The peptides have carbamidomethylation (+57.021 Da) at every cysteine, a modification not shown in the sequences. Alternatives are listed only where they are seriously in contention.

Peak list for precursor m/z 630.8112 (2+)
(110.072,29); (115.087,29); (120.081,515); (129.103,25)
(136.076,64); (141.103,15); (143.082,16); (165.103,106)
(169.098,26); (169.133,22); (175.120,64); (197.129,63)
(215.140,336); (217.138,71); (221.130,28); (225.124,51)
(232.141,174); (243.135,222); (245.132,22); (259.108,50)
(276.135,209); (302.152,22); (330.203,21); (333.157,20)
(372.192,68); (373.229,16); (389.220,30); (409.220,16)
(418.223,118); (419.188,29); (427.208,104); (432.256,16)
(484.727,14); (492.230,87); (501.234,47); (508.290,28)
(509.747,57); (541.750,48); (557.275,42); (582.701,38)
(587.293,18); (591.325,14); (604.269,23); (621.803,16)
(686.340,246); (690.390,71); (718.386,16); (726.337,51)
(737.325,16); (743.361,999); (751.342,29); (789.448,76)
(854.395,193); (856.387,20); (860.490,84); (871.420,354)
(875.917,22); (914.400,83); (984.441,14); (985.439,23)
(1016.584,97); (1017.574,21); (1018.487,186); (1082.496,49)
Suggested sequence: ELFQGGPNWGR, probability 99%
Mods: none
Molecular formula: C57H81N17O16
Calculated mass: 1259.6047 Da
Intensity explained: 70%
Precursor neutral mass: 1259.608 Da
Order taken from the database: E1-L2, G6-N8
Peak identities: y7 743.361, immonium F 120.081, y8 871.420, a2 215.140, y6 686.340, b2 243.135, FQ internal 276.135, y8-17 854.395, y9 1018.487, y2 232.141, y3 418.223, b3-18 372.192, y1 175.120, y9^2 509.747, y7-17 726.337, b2-18 225.124, b4-17 501.234, b5-18 557.275, LFQ internal 389.220, FQG internal 333.157, p-18^2 621.803

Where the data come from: The sample was obtained from Homo sapiens. Method used for fragmentation: HCD.